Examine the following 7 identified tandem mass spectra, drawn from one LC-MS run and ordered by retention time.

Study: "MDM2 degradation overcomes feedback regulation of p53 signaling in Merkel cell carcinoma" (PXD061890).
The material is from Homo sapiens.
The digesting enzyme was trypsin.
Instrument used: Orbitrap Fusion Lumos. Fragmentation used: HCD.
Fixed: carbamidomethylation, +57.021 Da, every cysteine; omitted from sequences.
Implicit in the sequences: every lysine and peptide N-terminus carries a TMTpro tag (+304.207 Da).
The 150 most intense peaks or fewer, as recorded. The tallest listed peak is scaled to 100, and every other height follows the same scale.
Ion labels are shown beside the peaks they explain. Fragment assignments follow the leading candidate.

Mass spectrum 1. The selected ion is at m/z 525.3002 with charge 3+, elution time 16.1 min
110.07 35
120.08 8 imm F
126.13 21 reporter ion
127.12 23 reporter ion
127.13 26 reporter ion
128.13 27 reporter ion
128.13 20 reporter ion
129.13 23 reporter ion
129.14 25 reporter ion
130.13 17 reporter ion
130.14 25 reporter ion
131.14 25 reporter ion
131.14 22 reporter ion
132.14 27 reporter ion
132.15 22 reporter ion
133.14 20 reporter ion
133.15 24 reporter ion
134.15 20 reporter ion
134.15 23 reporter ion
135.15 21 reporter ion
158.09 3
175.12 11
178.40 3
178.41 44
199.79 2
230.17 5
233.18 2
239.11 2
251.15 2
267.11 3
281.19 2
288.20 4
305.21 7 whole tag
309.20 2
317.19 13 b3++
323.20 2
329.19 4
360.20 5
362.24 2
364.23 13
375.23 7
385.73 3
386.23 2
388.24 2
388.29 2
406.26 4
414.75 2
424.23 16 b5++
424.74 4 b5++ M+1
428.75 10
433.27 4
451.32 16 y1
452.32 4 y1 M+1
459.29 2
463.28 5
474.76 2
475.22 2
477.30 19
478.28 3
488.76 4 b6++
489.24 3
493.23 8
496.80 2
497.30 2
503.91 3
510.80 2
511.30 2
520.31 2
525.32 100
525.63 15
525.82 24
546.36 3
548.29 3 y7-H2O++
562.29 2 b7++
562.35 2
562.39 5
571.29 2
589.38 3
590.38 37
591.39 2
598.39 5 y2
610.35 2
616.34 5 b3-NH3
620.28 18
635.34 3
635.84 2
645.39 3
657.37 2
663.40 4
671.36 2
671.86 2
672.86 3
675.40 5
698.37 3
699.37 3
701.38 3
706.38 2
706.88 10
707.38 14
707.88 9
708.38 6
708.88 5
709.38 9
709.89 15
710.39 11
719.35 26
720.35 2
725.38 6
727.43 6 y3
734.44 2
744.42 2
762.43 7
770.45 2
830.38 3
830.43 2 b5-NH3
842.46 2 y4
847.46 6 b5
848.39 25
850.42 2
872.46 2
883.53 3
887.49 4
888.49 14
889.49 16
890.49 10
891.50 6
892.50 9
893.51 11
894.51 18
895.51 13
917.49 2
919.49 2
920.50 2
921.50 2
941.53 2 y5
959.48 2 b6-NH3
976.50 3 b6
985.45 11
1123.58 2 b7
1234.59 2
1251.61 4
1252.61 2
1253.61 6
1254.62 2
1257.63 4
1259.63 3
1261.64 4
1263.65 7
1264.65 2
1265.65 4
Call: RGDVDEFK
Chance of being right: 99%
PTMs: only the fixed ones
Formula: C57[13C]14H114N14[15N]4O21
Precursor neutral mass: 1572.879 Da
Order not shown by the fragments: R1-D3

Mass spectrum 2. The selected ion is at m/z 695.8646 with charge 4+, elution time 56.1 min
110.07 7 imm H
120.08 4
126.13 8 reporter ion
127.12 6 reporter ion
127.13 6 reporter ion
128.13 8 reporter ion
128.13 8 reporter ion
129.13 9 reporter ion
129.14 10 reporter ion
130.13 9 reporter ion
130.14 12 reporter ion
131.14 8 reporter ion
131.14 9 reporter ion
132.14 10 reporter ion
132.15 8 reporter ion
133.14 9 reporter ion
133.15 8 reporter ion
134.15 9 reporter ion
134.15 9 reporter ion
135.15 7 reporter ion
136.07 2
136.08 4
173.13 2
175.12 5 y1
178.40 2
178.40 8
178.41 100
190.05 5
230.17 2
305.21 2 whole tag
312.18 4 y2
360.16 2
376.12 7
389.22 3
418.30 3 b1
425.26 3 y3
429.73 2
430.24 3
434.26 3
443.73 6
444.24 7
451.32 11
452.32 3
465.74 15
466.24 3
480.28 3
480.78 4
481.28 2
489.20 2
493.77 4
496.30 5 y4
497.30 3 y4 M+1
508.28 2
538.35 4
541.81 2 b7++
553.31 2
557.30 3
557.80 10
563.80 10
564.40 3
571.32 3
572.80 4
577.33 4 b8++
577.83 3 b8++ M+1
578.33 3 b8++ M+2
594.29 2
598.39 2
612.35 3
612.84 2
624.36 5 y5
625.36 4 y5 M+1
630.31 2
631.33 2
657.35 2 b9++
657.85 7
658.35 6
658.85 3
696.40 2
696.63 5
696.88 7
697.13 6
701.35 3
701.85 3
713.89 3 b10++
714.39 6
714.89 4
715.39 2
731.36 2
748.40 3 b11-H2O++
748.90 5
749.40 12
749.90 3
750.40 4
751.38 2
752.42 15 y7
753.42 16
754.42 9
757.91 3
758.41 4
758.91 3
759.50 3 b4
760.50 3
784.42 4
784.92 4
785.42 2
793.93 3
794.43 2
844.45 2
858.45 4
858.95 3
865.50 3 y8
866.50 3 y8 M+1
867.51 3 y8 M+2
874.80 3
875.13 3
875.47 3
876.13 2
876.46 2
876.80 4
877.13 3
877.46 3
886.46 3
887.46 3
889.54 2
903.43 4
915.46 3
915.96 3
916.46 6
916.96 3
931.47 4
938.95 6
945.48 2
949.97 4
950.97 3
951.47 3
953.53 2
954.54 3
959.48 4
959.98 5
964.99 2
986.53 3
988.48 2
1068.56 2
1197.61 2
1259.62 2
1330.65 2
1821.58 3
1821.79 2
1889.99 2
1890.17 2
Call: LLLDEHGACLSAEDSLGAQALHR
Chance of being right: 90%
PTMs: only the fixed ones
Formula: C112[13C]7H195N33[15N]2O39S
Precursor neutral mass: 2779.429 Da
Order not shown by the fragments: L2-D4, E5-G7, S11-S15, G17-A18

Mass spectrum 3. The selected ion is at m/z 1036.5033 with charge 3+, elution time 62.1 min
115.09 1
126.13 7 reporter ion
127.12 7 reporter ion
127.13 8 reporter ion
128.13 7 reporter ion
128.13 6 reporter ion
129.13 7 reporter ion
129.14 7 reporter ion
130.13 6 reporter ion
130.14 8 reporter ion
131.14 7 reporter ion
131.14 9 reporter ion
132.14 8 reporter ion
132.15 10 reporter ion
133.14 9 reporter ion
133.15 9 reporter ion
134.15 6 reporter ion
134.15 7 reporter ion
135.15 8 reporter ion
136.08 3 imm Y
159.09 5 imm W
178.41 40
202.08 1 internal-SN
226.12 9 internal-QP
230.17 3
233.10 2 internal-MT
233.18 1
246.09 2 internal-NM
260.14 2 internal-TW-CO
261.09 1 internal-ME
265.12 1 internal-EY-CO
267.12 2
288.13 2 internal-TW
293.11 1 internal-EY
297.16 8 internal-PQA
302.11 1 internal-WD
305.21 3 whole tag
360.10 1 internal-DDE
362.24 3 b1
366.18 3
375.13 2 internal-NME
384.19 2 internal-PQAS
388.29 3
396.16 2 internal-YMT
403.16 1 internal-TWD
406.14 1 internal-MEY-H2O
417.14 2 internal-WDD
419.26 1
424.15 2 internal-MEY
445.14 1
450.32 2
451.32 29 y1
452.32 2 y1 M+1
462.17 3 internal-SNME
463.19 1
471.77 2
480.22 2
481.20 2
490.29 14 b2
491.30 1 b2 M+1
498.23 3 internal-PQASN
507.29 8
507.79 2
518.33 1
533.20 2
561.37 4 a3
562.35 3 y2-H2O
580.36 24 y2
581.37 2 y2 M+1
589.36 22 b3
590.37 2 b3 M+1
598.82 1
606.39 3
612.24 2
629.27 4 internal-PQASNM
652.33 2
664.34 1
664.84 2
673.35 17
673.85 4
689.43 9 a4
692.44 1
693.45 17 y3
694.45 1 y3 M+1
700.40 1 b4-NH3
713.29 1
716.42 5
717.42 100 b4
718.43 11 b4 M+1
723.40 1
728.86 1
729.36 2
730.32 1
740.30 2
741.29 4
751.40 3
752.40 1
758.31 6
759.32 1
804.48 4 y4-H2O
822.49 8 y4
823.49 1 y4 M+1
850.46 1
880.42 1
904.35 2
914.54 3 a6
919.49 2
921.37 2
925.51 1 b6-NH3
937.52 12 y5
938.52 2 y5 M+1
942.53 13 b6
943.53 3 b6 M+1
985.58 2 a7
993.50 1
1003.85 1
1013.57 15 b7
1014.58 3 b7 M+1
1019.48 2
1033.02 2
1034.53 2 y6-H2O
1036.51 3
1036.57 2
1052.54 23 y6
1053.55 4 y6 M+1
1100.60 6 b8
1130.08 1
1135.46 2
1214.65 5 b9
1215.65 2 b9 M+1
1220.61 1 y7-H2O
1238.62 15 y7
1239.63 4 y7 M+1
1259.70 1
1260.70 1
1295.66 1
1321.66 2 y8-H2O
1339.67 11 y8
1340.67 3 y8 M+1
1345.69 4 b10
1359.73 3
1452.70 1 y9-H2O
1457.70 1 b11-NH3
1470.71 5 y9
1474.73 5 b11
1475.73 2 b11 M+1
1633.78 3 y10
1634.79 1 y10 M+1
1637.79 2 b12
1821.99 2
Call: GQVQPQASNMEYMTWDDELEK
Chance of being right: 99%
PTMs: only the fixed ones
Formula: C122[13C]14H209N29[15N]4O45S2
Precursor neutral mass: 3106.488 Da
Order not shown by the fragments: P5-Q6

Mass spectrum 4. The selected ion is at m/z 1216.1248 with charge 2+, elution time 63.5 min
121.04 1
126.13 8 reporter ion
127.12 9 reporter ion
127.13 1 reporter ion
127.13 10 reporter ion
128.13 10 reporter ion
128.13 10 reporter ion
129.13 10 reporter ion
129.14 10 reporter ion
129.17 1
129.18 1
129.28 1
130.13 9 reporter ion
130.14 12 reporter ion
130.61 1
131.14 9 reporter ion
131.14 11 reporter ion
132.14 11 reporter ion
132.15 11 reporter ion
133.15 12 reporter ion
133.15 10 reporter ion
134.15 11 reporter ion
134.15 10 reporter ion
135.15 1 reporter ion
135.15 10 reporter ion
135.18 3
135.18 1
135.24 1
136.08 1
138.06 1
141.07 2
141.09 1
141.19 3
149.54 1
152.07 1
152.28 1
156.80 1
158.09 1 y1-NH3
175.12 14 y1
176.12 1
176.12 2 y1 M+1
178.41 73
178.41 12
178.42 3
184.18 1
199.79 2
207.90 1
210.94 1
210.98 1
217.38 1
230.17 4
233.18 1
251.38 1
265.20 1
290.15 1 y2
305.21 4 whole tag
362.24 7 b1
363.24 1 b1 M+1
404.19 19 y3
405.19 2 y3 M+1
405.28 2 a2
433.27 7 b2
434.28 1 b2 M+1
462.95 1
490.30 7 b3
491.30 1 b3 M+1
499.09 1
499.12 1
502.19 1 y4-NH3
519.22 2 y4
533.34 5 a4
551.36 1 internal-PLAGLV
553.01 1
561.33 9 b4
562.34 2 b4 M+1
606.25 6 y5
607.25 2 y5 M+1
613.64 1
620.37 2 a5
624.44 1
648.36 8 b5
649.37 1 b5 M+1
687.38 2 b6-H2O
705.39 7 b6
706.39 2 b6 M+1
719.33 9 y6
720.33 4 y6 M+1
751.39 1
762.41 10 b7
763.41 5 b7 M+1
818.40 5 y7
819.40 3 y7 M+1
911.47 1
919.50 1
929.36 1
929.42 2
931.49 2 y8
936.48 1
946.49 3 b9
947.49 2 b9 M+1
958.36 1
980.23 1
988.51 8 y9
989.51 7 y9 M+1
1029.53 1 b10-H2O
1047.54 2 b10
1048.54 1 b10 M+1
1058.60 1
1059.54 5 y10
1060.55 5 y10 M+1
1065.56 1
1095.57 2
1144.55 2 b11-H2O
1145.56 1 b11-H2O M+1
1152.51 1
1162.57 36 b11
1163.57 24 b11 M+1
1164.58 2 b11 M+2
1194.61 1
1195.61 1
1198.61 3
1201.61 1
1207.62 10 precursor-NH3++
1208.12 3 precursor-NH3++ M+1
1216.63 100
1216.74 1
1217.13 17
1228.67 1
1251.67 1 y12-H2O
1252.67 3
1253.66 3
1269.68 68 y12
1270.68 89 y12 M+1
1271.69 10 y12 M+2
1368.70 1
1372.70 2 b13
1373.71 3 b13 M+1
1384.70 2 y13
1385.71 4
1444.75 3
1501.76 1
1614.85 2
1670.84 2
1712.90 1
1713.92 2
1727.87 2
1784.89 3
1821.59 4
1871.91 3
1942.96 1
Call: GAGASGGPSTDPLAGLVLSDNDR
Chance of being right: 99%
PTMs: only the fixed ones
Formula: C95[13C]7H168N28[15N]2O38
Precursor neutral mass: 2430.235 Da
Order not shown by the fragments: P8-S9, P12-L13

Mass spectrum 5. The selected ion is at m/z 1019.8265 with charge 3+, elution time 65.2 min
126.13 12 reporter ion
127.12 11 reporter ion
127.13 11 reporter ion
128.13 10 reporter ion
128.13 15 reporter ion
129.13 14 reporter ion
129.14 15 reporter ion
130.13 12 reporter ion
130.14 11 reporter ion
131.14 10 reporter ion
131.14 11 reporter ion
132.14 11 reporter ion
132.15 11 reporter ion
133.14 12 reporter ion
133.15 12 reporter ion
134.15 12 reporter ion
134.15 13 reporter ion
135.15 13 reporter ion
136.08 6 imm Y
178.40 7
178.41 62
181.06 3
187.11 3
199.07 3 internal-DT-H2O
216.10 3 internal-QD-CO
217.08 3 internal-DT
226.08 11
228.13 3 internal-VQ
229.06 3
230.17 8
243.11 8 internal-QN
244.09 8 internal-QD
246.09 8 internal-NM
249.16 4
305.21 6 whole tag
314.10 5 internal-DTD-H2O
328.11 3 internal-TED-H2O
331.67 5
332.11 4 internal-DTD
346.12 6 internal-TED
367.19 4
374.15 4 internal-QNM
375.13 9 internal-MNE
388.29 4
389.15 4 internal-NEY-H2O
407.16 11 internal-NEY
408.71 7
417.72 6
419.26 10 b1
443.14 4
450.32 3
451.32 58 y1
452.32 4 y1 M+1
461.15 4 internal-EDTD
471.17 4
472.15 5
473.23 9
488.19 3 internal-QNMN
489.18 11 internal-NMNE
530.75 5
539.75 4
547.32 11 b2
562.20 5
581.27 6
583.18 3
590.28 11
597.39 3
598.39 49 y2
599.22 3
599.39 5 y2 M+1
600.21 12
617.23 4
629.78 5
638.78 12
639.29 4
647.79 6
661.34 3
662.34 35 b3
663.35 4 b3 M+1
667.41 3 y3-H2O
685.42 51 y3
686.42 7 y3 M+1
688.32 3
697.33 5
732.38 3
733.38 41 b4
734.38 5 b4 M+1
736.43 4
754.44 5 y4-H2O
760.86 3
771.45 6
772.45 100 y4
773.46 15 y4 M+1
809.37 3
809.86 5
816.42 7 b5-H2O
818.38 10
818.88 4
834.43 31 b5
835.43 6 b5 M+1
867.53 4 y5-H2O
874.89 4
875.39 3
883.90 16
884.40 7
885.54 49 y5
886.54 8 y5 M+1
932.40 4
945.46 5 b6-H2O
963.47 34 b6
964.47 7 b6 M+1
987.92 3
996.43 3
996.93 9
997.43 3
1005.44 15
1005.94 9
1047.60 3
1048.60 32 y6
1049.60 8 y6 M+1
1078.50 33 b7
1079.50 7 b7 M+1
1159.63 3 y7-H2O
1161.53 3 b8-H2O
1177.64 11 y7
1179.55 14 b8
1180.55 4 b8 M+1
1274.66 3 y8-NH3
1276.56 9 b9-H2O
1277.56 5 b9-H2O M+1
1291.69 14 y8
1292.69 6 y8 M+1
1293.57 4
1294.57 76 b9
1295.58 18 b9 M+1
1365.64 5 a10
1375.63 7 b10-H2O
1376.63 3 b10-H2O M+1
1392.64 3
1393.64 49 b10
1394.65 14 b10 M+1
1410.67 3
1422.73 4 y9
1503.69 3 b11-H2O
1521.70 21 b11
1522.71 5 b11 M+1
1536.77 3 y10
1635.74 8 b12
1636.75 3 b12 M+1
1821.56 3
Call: NQDATEDTDVQNMNEYLSSFK
Chance of being right: 99%
PTMs: only the fixed ones
Formula: C117[13C]14H203N29[15N]4O48S
Precursor neutral mass: 3056.458 Da
Order not shown by the fragments: none

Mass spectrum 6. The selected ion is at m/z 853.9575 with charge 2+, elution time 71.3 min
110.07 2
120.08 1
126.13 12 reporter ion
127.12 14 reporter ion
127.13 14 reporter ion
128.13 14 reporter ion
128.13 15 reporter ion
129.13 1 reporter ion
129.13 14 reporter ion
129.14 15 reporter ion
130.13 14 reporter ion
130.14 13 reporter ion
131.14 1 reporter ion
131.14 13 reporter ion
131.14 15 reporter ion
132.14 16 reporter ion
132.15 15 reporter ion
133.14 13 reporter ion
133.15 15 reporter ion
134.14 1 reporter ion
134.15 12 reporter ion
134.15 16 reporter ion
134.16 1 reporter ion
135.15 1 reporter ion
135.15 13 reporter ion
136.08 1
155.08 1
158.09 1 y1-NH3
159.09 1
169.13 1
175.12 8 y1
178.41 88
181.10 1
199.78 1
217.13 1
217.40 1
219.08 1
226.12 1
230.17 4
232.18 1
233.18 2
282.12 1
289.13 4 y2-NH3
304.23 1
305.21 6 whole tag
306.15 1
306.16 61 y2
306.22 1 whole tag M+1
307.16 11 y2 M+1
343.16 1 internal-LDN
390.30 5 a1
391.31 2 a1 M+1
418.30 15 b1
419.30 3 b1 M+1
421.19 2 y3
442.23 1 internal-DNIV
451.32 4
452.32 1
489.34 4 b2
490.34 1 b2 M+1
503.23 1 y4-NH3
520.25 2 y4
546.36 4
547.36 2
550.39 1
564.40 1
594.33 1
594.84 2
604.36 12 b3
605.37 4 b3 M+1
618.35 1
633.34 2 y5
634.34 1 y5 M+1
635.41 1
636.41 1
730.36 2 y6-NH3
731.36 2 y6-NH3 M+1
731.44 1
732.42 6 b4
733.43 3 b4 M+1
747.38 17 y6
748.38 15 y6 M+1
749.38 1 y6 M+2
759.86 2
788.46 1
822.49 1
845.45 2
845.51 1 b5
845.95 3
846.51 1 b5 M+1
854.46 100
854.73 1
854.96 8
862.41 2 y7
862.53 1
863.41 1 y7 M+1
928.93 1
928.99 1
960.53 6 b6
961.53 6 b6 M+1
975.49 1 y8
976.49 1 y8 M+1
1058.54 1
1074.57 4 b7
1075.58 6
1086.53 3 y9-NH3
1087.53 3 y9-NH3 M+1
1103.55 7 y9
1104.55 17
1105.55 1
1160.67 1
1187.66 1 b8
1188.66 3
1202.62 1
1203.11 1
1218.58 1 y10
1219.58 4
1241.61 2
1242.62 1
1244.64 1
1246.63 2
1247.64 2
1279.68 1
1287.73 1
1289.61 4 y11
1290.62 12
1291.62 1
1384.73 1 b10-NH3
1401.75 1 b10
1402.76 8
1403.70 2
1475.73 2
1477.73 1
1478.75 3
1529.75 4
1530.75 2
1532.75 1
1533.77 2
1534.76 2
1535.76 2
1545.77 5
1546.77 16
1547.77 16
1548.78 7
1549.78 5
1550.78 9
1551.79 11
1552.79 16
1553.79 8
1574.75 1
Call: IADQLDNIVDMR
Chance of being right: 99%
PTMs: only the fixed ones
Formula: C66[13C]7H124N18[15N]2O24S
Precursor neutral mass: 1705.900 Da
Order not shown by the fragments: none

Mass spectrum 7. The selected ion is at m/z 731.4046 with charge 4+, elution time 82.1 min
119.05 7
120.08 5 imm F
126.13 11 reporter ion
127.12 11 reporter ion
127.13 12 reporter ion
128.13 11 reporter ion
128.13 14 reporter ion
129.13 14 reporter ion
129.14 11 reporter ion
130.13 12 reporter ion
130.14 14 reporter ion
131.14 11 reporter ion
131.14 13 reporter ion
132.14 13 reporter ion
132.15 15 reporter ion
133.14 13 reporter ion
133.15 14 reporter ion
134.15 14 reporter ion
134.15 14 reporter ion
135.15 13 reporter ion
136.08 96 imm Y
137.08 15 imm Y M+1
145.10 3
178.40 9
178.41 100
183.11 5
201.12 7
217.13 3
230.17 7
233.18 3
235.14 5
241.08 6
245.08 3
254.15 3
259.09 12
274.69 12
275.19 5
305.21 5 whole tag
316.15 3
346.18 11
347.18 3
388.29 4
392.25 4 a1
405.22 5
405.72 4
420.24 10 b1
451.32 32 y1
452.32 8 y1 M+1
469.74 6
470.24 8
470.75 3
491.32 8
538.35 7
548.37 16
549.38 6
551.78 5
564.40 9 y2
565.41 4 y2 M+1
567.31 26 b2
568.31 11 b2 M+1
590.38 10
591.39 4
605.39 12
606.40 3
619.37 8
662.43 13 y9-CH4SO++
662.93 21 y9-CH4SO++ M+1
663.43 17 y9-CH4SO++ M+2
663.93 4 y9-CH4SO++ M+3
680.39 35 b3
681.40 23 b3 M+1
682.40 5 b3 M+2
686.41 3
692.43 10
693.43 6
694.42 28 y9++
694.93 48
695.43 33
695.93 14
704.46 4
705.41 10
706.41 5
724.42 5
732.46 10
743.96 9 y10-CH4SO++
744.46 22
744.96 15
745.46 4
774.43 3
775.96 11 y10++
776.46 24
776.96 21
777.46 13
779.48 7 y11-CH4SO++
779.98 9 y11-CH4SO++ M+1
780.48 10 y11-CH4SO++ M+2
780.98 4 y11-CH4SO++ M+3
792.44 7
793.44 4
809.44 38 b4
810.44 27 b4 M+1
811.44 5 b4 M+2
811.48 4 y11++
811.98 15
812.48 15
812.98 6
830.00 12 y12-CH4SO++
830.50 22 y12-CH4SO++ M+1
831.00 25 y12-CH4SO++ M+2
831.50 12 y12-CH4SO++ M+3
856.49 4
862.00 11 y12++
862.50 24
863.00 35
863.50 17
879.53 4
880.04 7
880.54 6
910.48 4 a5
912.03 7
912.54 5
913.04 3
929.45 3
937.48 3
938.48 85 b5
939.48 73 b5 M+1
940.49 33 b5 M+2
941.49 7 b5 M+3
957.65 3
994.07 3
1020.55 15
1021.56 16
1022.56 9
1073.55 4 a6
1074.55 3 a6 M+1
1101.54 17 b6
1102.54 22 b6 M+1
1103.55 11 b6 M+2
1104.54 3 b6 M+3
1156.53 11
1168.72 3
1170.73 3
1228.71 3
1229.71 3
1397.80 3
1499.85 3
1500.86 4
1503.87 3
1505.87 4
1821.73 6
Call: DFIEEYVTAYPNRPM(ox)VLLK
Chance of being right: 99%
PTMs: oxidation on M15
Formula: C123[13C]14H214N26[15N]4O37S
Precursor neutral mass: 2921.589 Da
Order not shown by the fragments: P11-L17
Likely co-fragmented peptide: SVVDSLDIESMTIEDEYSGPK (4+), giving b2 491.32, y2 548.37, b3 590.38, y3 605.39, y4 692.43, b4 705.41, b5 792.44, b7 1020.55